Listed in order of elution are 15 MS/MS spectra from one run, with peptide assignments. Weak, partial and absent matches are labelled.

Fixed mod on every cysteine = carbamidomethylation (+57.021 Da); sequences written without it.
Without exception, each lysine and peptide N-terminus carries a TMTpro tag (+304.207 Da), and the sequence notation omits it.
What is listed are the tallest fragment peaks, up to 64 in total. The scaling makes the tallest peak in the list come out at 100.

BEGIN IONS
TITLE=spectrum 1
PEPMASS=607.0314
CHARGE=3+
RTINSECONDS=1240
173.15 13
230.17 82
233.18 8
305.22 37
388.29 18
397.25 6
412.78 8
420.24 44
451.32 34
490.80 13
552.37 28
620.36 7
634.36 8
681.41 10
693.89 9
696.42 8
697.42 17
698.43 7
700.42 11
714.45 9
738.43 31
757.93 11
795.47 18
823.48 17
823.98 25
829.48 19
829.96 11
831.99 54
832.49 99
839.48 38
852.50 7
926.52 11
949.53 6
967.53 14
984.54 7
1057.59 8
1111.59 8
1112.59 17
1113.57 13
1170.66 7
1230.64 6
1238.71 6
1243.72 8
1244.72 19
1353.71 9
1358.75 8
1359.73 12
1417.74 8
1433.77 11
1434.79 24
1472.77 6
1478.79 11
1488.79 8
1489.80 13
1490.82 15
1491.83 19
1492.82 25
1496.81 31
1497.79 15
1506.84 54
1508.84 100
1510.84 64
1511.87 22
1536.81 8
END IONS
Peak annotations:
451.32: y1 +K
552.37: y2 +T
681.41: y3 +E
738.43: y4 +G
839.48: y5 +T
967.53: y6 +Q
700.42: y7²⁺ +K
420.24: b1 +D
490.80: b3²⁺ +KQ
634.36: b6²⁺ +TGE
949.53: y6-H2O
305.22: tag ion
Interpretation: DKQTGETK
Posterior probability: 99%
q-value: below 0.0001

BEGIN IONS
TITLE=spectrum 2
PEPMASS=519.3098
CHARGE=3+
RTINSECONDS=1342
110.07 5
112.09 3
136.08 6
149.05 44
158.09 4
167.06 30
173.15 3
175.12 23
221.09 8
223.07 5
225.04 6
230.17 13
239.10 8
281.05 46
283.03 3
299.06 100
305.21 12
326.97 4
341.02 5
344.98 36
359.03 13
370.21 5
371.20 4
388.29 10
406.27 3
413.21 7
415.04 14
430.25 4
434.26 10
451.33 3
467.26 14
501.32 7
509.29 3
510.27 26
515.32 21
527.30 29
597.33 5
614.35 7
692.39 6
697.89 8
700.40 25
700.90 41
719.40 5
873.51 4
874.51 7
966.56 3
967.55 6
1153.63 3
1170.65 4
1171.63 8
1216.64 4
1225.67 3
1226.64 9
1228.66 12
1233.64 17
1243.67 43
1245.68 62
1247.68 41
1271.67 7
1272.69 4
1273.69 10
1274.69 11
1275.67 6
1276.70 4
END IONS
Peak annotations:
175.12: y1 +R
430.25: y4 +PGT
527.30: y5 +P
434.26: b1 +E
597.33: b2 +Y
515.32: b3²⁺ +K
158.09: y1-NH3
413.21: y4-NH3
509.29: y5-H2O
510.27: y5-NH3
406.27: a1
112.09: imm(R-NH3)
136.08: imm(Y)
305.21: tag ion
Interpretation: EYKPPGTR
Posterior probability: 99%
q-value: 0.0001

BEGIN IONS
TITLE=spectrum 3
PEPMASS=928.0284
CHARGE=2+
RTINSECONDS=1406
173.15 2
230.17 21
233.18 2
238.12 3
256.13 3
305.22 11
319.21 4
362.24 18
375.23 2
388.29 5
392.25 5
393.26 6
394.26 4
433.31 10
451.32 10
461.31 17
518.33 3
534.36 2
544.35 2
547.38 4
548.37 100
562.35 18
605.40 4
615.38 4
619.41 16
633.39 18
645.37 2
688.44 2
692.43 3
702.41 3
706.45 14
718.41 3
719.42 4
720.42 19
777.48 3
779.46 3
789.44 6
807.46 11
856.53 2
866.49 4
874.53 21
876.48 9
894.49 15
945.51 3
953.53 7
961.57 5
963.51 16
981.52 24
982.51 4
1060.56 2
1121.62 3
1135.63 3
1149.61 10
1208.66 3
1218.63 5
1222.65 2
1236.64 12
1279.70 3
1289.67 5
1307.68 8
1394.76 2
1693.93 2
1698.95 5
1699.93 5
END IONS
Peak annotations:
451.32: y1 +K
548.37: y2 +P
619.41: y3 +A
706.45: y4 +S
777.48: y5 +A
874.53: y6 +P
961.57: y7 +S
1135.63: y9 +SS
1222.65: y10 +S
1394.76: y12 +TA
362.24: b1 +G
461.31: b2 +V
562.35: b3 +T
633.39: b4 +A
720.42: b5 +S
807.46: b6 +S
894.49: b7 +S
981.52: b8 +S
1149.61: b10 +PA
1236.64: b11 +S
1307.68: b12 +A
688.44: y4-H2O
856.53: y6-H2O
544.35: b3-H2O
615.38: b4-H2O
702.41: b5-H2O
789.44: b6-H2O
876.48: b7-H2O
963.51: b8-H2O
1060.56: b9-H2O
1218.63: b11-H2O
1289.67: b12-H2O
433.31: a2
534.36: a3
605.40: a4
692.43: a5
779.46: a6
866.49: a7
1121.62: a10
1208.66: a11
238.12: int. SPA-H2O
256.13: int. SPA
305.22: tag ion
Interpretation: GVTASSSSPASAPK
Posterior probability: 99%
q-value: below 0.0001

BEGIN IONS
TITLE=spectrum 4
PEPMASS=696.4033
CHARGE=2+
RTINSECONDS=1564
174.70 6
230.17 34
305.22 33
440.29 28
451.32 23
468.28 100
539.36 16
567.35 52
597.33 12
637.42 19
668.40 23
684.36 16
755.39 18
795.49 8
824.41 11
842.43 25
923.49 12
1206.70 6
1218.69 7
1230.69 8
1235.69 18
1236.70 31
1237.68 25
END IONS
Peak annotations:
451.32: y1 +K
637.42: y3 +SV
795.49: y5 +SA
468.28: b1 +Y
597.33: b2 +E
684.36: b3 +S
755.39: b4 +A
842.43: b5 +S
824.41: b5-H2O
923.49: b6-H2O
440.29: a1
305.22: tag ion
Interpretation: YESASVK
Posterior probability: 90%
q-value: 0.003

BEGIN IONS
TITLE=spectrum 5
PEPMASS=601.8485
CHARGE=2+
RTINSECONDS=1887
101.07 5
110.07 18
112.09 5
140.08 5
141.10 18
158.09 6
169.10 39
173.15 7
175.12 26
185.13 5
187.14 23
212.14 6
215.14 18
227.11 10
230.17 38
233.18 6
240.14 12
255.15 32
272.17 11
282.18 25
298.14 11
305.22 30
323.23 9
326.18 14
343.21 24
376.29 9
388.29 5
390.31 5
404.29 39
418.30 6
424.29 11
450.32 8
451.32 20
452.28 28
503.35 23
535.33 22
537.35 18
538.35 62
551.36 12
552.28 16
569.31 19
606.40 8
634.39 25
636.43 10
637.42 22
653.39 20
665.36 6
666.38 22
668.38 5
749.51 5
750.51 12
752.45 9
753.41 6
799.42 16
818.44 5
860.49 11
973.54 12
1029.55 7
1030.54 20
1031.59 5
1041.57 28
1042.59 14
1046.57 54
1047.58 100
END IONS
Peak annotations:
175.12: y1 +R
272.17: y2 +P
343.21: y3 +A
569.31: y5 +PE
668.38: y6 +V
799.42: y7 +M
404.29: b1 +V
535.33: b2 +M
634.39: b3 +V
860.49: b5 +PE
158.09: y1-NH3
255.15: y2-NH3
326.18: y3-NH3
552.28: y5-NH3
376.29: a1
606.40: a3
298.14: int. PEA
112.09: imm(R-NH3)
305.22: tag ion
Interpretation: VMVPEAPR
Posterior probability: 99%
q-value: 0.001

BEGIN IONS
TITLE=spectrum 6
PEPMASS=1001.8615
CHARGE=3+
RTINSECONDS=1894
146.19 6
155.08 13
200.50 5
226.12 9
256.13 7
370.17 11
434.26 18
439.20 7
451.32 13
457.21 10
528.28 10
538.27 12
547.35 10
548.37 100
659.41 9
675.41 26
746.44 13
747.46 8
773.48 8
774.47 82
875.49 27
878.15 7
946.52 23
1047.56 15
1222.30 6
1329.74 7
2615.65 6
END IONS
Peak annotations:
451.32: y1 +K
548.37: y2 +P
774.47: y4 +PE
1329.74: y10
434.26: b1 +E
675.41: b3 +LQ
746.44: b4 +A
875.49: b5 +E
946.52: b6 +A
1047.56: b7 +T
659.41: y3-H2O
155.08: int. PG
226.12: int. PGA
256.13: int. PGT
370.17: int. PGTN
457.21: int. PGTNS
Interpretation: ELQAEATSSNNPGAPGTNSVPEPK
Posterior probability: 90%
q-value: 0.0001

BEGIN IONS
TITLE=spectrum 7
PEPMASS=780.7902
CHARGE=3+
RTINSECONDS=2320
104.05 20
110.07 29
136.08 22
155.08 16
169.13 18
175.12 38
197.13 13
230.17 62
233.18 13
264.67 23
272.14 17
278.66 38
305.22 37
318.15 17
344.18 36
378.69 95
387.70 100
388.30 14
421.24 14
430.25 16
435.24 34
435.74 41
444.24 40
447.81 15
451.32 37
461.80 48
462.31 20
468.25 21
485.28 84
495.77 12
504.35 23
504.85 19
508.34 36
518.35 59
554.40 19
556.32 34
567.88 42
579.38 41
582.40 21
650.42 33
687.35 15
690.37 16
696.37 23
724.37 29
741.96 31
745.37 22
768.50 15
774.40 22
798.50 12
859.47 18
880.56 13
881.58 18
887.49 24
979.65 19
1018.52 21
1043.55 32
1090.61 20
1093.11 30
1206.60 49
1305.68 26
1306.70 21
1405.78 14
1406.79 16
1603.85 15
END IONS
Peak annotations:
175.12: y1 +R
485.28: y4 +PVN
745.37: y6 +ME
1043.55: y9 +GQL
1206.60: y10 +Y
1305.68: y11 +V
1603.85: y14 +GQL
461.80: b3²⁺ +KGQ
518.35: b4²⁺ +L
567.88: b5²⁺ +V
741.96: b8²⁺ +YGQ
798.50: b9²⁺ +L
272.14: y2-NH3
468.25: y4-NH3
104.05: imm(M)
136.08: imm(Y)
305.22: tag ion
Interpretation: KGQLVYGQLMEPVNR
Posterior probability: 99%
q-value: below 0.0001

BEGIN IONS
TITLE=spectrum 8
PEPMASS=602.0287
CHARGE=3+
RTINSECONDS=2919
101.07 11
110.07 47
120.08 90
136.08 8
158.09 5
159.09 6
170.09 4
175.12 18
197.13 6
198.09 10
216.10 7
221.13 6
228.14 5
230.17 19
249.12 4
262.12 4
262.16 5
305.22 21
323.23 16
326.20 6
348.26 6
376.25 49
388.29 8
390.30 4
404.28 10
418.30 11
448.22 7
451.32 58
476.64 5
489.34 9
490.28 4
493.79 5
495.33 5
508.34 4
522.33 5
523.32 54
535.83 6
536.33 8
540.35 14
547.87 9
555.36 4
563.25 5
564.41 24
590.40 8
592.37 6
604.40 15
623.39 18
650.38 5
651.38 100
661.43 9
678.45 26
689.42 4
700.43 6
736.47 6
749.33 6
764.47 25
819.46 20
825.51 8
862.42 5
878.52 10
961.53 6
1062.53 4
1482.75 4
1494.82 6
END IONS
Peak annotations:
451.32: y1 +K
564.41: y2 +L
678.45: y3 +N
376.25: b1 +A
523.32: b2 +F
651.38: b3 +Q
764.47: b4 +I
878.52: b5 +N
661.43: y3-NH3
348.26: a1
495.33: a2
623.39: a3
736.47: a4
198.09: int. NT-H2O
216.10: int. NT
221.13: int. TF-CO
228.14: int. IN
249.12: int. TF
262.12: int. FN
101.07: imm(Q)
120.08: imm(F)
305.22: tag ion
Interpretation: AFQINTFNLK
Posterior probability: 99%
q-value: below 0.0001

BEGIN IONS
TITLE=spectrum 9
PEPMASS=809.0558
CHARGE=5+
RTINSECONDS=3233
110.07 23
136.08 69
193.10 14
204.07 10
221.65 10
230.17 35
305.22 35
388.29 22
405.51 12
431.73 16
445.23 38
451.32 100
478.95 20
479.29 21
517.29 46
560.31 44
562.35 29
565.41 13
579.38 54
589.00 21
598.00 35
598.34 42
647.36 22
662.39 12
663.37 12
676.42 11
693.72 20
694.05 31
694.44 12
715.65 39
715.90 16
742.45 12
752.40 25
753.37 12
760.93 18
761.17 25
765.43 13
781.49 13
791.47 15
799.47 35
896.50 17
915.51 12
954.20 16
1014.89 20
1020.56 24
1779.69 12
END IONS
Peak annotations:
451.32: y1 +K
579.38: y2 +Q
742.45: y3 +Y
799.47: y4 +G
752.40: b5
445.23: b6²⁺ +H
478.95: b8³⁺ +IK
517.29: b9³⁺ +D
560.31: b10³⁺ +E
896.50: b11²⁺ +L
598.00: b11³⁺
562.35: y2-NH3
663.37: int. KDD
110.07: imm(H)
136.08: imm(Y)
305.22: tag ion
479.29: b8³⁺ 13C
598.34: b11³⁺ 13C
Interpretation: EFGGGHIKDELFGTVKDDLSLAGYQK
Posterior probability: 90%
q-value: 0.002

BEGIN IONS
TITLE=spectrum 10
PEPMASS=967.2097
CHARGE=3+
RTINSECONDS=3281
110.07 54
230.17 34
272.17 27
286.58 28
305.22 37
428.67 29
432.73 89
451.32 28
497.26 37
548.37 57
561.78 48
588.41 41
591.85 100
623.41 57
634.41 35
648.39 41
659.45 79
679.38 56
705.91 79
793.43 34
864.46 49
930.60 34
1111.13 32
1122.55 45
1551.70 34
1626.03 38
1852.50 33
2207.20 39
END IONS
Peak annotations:
451.32: y1 +K
623.41: y3 +TA
588.41: b3 +ALV
659.45: b4 +A
930.60: b7 +IGT
591.85: b9²⁺ +HD
648.39: b10²⁺ +L
705.91: b11²⁺ +D
110.07: imm(H)
305.22: tag ion
Interpretation: ALVAIGTHDLDTLSGPFTYTAK
Posterior probability: 90%
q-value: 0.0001

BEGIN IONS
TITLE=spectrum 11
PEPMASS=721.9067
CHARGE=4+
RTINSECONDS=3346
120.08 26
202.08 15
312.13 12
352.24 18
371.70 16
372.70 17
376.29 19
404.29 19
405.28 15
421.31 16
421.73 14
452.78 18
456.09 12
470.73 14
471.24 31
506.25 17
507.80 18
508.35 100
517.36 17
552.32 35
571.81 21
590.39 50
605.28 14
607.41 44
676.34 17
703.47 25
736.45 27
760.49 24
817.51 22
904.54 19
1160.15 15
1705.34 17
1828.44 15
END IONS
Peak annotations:
508.35: y2 +GK
607.41: y3 +V
736.45: y4 +E
590.39: b3 +LAT
703.47: b4 +L
760.49: b5 +G
817.51: b6 +G
904.54: b7 +S
202.08: int. GGS
120.08: imm(F)
Interpretation: LATLGGSQALGLDSEIGNFEVGK
Posterior probability: 90%
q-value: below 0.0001

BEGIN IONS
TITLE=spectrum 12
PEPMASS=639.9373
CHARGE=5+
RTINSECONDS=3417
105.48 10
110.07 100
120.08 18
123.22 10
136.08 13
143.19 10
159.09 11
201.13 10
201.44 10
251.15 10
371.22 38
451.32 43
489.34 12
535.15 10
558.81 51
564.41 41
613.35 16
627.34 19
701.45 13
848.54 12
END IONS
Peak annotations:
451.32: y1 +K
564.41: y2 +I
848.54: y4 +FH
489.34: b2 +IA
371.22: b4²⁺ +HD
558.81: b7²⁺ +IFD
627.34: b8²⁺ +H
251.15: int. HI
110.07: imm(H)
120.08: imm(F)
136.08: imm(Y)
Interpretation: IAHDIFDHIYSMDENLEFHIK
Posterior probability: 90%
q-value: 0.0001

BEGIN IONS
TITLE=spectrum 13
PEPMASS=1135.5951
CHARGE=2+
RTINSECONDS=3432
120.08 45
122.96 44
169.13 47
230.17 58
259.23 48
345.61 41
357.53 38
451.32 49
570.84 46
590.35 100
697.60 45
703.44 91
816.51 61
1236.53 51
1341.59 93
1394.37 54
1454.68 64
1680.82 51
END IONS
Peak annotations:
1341.59: y12
1454.68: y13 +I
1680.82: y15 +LL
590.35: b3 +LGD
703.44: b4 +L
816.51: b5 +L
1236.53: y11-H2O
120.08: imm(F)
Interpretation: LGDLLISQFSGSNAEQMR
Posterior probability: 60%

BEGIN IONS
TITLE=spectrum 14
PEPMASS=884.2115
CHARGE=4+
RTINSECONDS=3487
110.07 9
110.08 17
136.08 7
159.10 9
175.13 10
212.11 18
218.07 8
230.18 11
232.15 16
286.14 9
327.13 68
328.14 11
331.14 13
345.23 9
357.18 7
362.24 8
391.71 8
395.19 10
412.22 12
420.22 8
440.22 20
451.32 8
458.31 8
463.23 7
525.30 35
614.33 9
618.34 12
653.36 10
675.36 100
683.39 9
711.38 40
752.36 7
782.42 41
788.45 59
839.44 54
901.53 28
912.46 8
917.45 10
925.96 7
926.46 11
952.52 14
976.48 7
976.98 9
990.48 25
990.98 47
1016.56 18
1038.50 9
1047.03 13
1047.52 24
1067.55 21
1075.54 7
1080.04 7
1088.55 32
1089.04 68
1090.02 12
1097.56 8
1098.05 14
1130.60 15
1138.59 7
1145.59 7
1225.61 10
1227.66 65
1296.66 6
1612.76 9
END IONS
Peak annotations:
345.23: y3 +IGR
458.31: y4 +I
618.34: y5 +C
675.36: y6 +G
788.45: y7 +I
901.53: y8 +L
1016.56: y9 +D
1130.60: y10 +N
1227.66: y11 +P
614.33: y11²⁺
362.24: b1 +G
525.30: b2 +Y
711.38: b3 +W
782.42: b4 +A
839.44: b5 +G
952.52: b6 +L
1067.55: b7 +D
1138.59: b8 +A
1225.61: b9 +S
1296.66: b10 +A
925.96: b15²⁺
990.48: b16²⁺ +E
1047.03: b17²⁺ +L
917.45: b15-NH3²⁺
1038.50: b17-NH3²⁺
1089.04: b18-NH3²⁺
683.39: a3
286.14: int. GLD
327.13: int. PND
331.14: int. IGC
357.18: int. AGLD
440.22: int. IPND
926.46: b15²⁺ 13C
990.98: b16²⁺ 13C
1047.52: b17²⁺ 13C
Interpretation: GYWAGLDASAQTTSHELTIPNDLIGCIIGR
Posterior probability: 99%
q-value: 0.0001

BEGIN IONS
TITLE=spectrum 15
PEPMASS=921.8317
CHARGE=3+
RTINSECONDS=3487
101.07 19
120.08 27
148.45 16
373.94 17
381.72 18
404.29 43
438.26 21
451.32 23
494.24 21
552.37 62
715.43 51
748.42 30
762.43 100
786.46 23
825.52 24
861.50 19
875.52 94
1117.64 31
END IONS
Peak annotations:
451.32: y1 +K
552.37: y2 +T
715.43: y3 +Y
786.46: y4 +A
404.29: b1 +V
762.43: b4 +TEQ
875.52: b5 +L
1117.64: b7 +IE
101.07: imm(Q)
120.08: imm(F)
Interpretation: VTEQLIEAINNGDFEAYTK
Posterior probability: 90%
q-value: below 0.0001

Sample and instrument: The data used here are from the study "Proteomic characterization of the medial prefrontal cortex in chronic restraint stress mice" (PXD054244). This one is from Mus musculus. Recorded for this sample: material: medial prefrontal cortex. Proteins were subjected to digestion with trypsin. Recorded on Orbitrap Fusion Lumos.